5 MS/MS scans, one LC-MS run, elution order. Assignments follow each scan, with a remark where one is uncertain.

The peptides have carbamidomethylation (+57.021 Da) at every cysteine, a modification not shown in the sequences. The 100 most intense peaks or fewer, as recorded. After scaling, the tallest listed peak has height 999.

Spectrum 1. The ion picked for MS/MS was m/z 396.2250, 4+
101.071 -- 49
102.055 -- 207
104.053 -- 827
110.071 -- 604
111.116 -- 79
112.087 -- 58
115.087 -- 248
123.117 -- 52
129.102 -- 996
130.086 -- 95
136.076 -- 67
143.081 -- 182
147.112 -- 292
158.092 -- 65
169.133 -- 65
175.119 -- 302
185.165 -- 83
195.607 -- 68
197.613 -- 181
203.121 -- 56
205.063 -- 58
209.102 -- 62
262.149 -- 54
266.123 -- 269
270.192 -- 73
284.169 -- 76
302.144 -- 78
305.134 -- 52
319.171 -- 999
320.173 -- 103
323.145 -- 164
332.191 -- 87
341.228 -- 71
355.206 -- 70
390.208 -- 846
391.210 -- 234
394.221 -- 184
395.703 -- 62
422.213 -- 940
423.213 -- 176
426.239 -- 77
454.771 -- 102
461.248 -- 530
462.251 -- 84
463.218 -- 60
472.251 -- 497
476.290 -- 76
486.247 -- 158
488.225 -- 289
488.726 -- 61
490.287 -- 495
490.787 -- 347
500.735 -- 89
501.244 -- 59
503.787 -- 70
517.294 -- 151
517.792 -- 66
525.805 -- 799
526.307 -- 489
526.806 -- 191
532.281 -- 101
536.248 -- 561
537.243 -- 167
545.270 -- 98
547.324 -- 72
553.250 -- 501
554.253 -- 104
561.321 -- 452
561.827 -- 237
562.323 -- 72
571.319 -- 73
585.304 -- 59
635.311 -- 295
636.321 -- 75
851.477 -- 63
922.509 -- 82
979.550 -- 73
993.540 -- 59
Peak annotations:
175.119,y1 +R
262.149,y2 +S
319.171,y3 +G
390.208,y4 +A
195.607,y4^2
461.248,y5 +A
532.281,y6 +A
454.771,b9^2
979.550,b10 +A
490.287,b10^2
525.805,b11^2 +A
561.321,b12^2 +A
158.092,y1-17
302.144,y3-17
585.304,y7-18
517.294,b11-17^2
112.087,imm. R-17
320.173,y3 M+1
391.210,y4 M+1
462.251,y5 M+1
490.787,b10^2 M+1
517.792,b11-17^2 M+1
526.307,b11^2 M+1
526.806,b11^2 M+2
561.827,b12^2 M+1
562.323,b12^2 M+2
Best hit: KPVSRPATAAAAAAGSR, probability 99%
Elemental formula: C66H116N24O21
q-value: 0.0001
Protein match: ATP-dependent RNA helicase DHX29 (DHX29, Q7Z478)
Taxon: Homo sapiens

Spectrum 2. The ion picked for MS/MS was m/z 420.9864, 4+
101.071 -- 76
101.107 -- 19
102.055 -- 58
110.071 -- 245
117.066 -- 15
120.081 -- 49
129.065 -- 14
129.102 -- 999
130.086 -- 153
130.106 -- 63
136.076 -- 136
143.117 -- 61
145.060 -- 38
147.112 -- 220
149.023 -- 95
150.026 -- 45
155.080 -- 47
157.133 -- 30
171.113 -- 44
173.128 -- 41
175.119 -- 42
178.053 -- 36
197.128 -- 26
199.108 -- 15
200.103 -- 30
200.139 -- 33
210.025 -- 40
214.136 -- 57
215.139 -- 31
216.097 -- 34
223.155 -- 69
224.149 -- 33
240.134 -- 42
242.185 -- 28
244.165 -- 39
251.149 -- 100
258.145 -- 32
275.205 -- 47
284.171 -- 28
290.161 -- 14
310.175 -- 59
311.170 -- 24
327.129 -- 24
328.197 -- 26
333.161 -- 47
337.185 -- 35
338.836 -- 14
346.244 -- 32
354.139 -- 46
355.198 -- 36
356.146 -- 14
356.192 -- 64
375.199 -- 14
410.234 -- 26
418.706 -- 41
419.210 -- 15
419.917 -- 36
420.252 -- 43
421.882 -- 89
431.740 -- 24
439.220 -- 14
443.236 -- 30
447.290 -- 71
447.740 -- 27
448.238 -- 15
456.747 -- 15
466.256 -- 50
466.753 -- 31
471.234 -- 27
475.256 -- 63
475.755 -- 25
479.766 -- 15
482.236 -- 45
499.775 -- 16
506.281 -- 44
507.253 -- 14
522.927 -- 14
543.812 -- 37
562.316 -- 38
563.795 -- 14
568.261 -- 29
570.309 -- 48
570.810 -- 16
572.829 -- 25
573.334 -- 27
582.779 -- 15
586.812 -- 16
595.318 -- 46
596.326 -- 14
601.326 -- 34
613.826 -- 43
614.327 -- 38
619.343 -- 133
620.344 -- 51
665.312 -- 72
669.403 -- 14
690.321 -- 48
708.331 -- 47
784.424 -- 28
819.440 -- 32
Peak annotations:
147.112,y1 +K
275.205,y2 +K
346.244,y3 +A
447.290,y4 +T
224.149,y4^2
562.316,y5 +D
619.343,y6 +G
310.175,y6^2
410.234,y8^2 +SI
543.812,y11^2 +PGL
784.424,y15^2
242.185,b2 +IK
595.318,b5 +SEH
199.108,b5^3
375.199,b7^2 +PG
431.740,b8^2 +L
475.256,b9^2 +S
129.102,y1-18
130.086,y1-17
601.326,y6-18
466.256,b9-18^2
240.134,internal-GLS-18
258.145,internal-GLS
354.139,internal-SEH
355.198,internal-PGLS
482.236,internal-KSEH
101.107,imm. K
102.055,imm. E
110.071,imm. H
130.106,y1-18 M+1
466.753,b9-18^2 M+1
475.755,b9^2 M+1
596.326,b5 M+1
620.344,y6 M+1
Best hit: IKSEHPGLSIGDTAKK, probability 99%
Elemental formula: C73H125N21O24
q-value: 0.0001
Protein match: High mobility group protein B2 (HMGB2, P26583)
Taxon: Homo sapiens
Further peaks fit a co-eluting peptide: HLGYKPEEYK/3 at m/z 421.88, with b2 251.149, y3 439.220, b4 471.234, y4 568.261, y5 665.312

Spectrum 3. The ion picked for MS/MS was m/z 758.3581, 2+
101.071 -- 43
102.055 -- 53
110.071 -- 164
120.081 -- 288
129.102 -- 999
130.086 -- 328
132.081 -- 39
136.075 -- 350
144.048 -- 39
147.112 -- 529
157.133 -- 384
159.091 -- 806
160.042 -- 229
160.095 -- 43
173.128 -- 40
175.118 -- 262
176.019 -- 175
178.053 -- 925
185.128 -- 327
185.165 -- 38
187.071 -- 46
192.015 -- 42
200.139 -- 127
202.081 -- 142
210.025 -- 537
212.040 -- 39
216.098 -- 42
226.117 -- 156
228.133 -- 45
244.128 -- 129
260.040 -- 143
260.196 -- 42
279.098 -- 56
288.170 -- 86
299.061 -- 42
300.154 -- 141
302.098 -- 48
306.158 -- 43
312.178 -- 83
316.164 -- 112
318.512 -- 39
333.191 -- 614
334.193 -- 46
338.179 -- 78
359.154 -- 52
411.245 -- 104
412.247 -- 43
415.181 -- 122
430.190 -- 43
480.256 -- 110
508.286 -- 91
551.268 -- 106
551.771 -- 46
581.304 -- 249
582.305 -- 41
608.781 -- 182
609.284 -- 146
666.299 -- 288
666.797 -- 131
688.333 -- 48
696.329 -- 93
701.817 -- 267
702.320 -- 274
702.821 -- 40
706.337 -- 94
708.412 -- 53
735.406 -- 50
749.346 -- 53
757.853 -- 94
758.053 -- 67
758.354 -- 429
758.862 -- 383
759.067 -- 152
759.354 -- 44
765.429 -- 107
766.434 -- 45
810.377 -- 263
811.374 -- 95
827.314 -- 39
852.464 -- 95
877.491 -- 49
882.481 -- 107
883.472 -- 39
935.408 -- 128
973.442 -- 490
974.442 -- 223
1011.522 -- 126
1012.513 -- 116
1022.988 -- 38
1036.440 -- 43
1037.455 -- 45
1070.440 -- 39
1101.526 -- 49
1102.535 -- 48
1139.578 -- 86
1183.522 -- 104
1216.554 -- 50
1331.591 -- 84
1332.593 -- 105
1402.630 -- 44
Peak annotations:
147.112,y1 +K
333.191,y2 +W
480.256,y3 +F
581.304,y4 +T
696.329,y5 +D
810.377,y6 +N
973.442,y7 +Y
1101.526,y8 +K
551.268,y8^2
1216.554,y9 +D
608.781,y9^2
1331.591,y10 +D
666.299,y10^2
1402.630,y11 +A
701.817,y11^2
185.128,b2 +IA
300.154,b3 +D
415.181,b4 +D
706.337,b6 +KY
935.408,b8 +ND
1036.440,b9 +T
1183.522,b10 +F
129.102,y1-18
130.086,y1-17
316.164,y2-17
688.333,b6-18
157.133,a2
749.346,parent-18^2
758.354,parent^2
187.071,internal-AD
244.128,internal-DK
302.098,internal-ADD
359.154,internal-DDK
430.190,internal-ADDK
120.081,imm. F
136.075,imm. Y
159.091,imm. W
160.095,imm. W M+1
334.193,y2 M+1
551.771,y8^2 M+1
582.305,y4 M+1
609.284,y9^2 M+1
666.797,y10^2 M+1
702.320,y11^2 M+1
702.821,y11^2 M+2
758.862,parent^2 M+1
811.374,y6 M+1
974.442,y7 M+1
1102.535,y8 M+1
1332.593,y10 M+1
Best hit: IADDKYNDTFWK, probability 99%
Elemental formula: C70H98N16O22
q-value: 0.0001
Protein match: Endoplasmin (HSP90B1, P14625)
Taxon: Homo sapiens

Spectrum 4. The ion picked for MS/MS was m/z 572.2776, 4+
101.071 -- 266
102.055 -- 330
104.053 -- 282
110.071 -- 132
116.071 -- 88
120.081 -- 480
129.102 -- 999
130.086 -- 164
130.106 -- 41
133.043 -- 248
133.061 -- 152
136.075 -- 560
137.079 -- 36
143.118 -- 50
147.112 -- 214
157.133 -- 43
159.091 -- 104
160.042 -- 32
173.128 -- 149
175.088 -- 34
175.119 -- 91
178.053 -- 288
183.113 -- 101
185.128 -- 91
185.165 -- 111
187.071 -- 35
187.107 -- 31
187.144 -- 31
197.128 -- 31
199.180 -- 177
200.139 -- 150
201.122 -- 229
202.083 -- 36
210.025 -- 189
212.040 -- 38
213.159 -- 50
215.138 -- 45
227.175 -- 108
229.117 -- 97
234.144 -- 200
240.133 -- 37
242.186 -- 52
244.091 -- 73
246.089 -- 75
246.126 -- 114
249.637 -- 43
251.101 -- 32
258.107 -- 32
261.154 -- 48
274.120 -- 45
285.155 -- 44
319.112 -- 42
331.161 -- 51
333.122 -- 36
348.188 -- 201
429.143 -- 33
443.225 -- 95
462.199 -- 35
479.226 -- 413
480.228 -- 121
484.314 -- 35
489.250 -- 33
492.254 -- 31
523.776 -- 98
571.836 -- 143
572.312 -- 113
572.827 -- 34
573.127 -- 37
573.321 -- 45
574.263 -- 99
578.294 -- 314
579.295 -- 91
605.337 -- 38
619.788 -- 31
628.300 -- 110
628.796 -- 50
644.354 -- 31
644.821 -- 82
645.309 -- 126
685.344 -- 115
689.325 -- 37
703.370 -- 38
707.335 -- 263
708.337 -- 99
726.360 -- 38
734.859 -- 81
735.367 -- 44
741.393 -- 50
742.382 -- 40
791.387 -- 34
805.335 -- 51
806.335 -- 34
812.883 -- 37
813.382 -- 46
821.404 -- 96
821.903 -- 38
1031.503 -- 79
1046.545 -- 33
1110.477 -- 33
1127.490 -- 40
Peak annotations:
147.112,y1 +K
234.144,y2 +S
348.188,y3 +N
479.226,y4 +M
578.294,y5 +V
707.335,y6 +E
1127.490,y9 +EYQ
628.300,y10^2 +K
741.393,y12^2 +LL
821.404,y13^2 +C
200.139,b2 +AK
443.225,b4 +QD
574.263,b5 +M
645.309,b6 +A
805.335,b7 +C
1031.503,b9 +LL
644.821,b11^2 +KE
726.360,b12^2 +Y
129.102,y1-18
130.086,y1-17
331.161,y3-17
462.199,y4-17
689.325,y6-18
1110.477,y9-17
619.788,y10-17^2
812.883,y13-17^2
183.113,b2-17
333.122,internal-MNS
484.314,internal-LLKE
101.071,imm. Q
102.055,imm. E
104.053,imm. M
133.043,imm. C(cam)
136.075,imm. Y
130.106,y1-18 M+1
137.079,imm. Y M+1
480.228,y4 M+1
579.295,y5 M+1
628.796,y10^2 M+1
708.337,y6 M+1
806.335,b7 M+1
813.382,y13-17^2 M+1
821.903,y13^2 M+1
Best hit: AKQDMACLLKEYQEVMNSK, probability 99%
Elemental formula: C96H160N26O32S3
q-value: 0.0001

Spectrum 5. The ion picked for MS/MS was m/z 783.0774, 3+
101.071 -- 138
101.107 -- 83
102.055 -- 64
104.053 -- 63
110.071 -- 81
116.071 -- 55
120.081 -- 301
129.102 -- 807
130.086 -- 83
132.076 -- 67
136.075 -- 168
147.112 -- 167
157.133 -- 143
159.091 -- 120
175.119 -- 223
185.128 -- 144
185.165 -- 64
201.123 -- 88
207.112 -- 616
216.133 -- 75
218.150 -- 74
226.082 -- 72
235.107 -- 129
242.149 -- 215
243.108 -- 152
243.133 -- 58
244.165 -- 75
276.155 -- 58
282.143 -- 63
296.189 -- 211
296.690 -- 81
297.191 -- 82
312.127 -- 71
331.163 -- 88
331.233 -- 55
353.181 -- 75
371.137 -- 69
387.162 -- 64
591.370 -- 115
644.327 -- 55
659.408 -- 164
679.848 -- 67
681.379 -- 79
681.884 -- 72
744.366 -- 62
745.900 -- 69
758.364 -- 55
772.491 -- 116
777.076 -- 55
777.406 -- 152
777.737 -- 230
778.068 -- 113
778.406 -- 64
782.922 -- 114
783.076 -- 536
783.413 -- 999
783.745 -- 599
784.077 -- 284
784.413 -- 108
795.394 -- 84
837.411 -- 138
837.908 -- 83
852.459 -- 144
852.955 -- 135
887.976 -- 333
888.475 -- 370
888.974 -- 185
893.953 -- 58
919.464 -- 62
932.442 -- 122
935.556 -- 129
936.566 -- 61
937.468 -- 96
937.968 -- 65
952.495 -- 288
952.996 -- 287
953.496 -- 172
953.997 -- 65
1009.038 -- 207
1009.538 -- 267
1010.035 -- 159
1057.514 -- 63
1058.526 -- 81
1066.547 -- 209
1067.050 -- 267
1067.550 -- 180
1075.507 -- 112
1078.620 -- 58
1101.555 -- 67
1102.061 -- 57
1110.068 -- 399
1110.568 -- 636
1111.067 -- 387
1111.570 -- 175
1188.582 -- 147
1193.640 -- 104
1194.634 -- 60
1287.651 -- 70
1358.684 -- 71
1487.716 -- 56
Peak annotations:
175.119,y1 +R
591.370,y4 +FLR
296.189,y4^2
681.379,y11^2
745.900,y12^2 +E
852.459,y14^2 +NV
887.976,y15^2 +A
952.495,y16^2 +E
1009.038,y17^2 +L
1066.547,y18^2 +D
1110.068,y19^2 +S
216.133,b2 +KS
331.163,b3 +D
644.327,b6 +LEA
758.364,b7 +N
1057.514,b10 +VEA
919.464,y7-17
1101.555,y19-17^2
101.107,a1
777.076,parent-18^3
777.406,parent-17^3
783.076,parent^3
101.071,imm. Q
102.055,imm. E
120.081,imm. F
296.690,y4^2 M+1
681.884,y11^2 M+1
777.737,parent-17^3 M+1
778.068,parent-17^3 M+2
778.406,parent-17^3 M+3
783.413,parent^3 M+1
783.745,parent^3 M+2
784.077,parent^3 M+3
852.955,y14^2 M+1
888.475,y15^2 M+1
888.974,y15^2 M+2
952.996,y16^2 M+1
953.496,y16^2 M+2
953.997,y16^2 M+3
1009.538,y17^2 M+1
1010.035,y17^2 M+2
1058.526,b10 M+1
1067.050,y18^2 M+1
1067.550,y18^2 M+2
1102.061,y19-17^2 M+1
1110.568,y19^2 M+1
1111.067,y19^2 M+2
1111.570,y19^2 M+3
Best hit: KSDLEANVEALIQETDFLRR, probability 70%; or KSDLEANVEALTQEIDFLRR, probability 30%
The fragments do not clearly separate these candidates.

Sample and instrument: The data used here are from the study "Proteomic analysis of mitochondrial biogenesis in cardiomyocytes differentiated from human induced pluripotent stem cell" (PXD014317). The study covers Homo sapiens and Mus musculus. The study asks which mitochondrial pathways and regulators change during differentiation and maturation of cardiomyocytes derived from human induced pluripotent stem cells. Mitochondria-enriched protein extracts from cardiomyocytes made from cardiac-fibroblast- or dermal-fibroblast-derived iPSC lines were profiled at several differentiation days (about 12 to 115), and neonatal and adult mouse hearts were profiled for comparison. Recorded for this sample: material: iPSC-derived cardiomyocytes; time: day 13 of differentiation; extract: mitochondria-enriched protein extract. Proteolytic enzyme: trypsin. The mass spectrometer was Q Exactive.